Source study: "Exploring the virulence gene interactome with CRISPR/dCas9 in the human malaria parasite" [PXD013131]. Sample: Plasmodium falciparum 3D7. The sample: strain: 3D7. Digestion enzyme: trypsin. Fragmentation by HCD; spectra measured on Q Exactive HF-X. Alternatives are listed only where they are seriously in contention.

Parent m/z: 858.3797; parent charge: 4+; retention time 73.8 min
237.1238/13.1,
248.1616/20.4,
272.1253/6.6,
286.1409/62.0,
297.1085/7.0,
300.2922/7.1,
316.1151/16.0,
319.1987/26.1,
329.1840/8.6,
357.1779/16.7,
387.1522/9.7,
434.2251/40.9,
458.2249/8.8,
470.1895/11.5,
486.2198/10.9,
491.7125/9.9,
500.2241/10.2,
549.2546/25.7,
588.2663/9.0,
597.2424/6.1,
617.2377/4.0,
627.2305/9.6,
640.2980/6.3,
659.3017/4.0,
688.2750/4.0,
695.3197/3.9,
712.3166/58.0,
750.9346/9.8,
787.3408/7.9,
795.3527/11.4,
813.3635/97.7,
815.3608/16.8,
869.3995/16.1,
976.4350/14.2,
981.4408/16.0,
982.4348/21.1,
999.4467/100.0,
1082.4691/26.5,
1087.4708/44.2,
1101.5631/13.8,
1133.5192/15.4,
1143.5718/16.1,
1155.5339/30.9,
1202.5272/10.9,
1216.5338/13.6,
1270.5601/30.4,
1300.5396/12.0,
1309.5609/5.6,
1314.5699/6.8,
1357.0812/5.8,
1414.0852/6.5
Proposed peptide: AVDAETAEKAFKQYANDNGVDGVWTYDDATK with a calcium ion in place of two protons (+37.947 Da) (unlocalised)
Match confidence: probable, 90%
Source protein: Immunoglobulin G-binding protein G (spg, P06654) | Protein positions: 316-346 | Species: Streptococcus sp.
Peak labels:
237.1238/13.1 = ?,
248.1616/20.4 = y2,
272.1253/6.6 = internal GVD,
286.1409/62.0 = b3,
297.1085/7.0 = ?,
300.2922/7.1 = ?,
316.1151/16.0 = internal DAE,
319.1987/26.1 = y3,
329.1840/8.6 = a4,
357.1779/16.7 = b4,
387.1522/9.7 = ?,
434.2251/40.9 = y4,
458.2249/8.8 = b9++,
470.1895/11.5 = ?,
486.2198/10.9 = b5,
491.7125/9.9 = y8-NH3++,
500.2241/10.2 = y8++,
549.2546/25.7 = y5,
588.2663/9.0 = ?,
597.2424/6.1 = ?,
617.2377/4.0 = ?,
627.2305/9.6 = ?,
640.2980/6.3 = b7-H2O,
659.3017/4.0 = ?,
688.2750/4.0 = ?,
695.3197/3.9 = ?,
712.3166/58.0 = y6,
750.9346/9.8 = ?,
787.3408/7.9 = b8,
795.3527/11.4 = y7-H2O,
813.3635/97.7 = y7,
815.3608/16.8 = ?,
869.3995/16.1 = ?,
976.4350/14.2 = ?,
981.4408/16.0 = y8-H2O,
982.4348/21.1 = y26+++,
999.4467/100.0 = y8,
1082.4691/26.5 = ?,
1087.4708/44.2 = y29+++,
1101.5631/13.8 = ?,
1133.5192/15.4 = ?,
1143.5718/16.1 = ?,
1155.5339/30.9 = y10,
1202.5272/10.9 = ?,
1216.5338/13.6 = b23++,
1270.5601/30.4 = y11,
1300.5396/12.0 = ?,
1309.5609/5.6 = ?,
1314.5699/6.8 = ?,
1357.0812/5.8 = ?,
1414.0852/6.5 = ?